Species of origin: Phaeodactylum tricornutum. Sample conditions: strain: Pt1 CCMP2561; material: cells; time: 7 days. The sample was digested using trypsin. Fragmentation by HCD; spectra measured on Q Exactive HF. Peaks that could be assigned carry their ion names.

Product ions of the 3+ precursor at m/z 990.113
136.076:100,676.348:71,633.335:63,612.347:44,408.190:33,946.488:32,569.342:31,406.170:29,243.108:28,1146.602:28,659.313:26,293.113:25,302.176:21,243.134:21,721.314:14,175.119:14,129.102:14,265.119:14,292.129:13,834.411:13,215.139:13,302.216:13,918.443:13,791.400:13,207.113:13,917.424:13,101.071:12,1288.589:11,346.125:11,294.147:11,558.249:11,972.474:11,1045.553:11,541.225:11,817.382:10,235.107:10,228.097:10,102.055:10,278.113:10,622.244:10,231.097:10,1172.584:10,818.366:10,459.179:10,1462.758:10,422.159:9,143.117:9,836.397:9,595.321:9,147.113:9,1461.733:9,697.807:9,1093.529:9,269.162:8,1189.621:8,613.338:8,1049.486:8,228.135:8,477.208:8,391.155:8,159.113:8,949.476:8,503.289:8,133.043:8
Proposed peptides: no confident match
Measured neutral mass: 2967.317 Da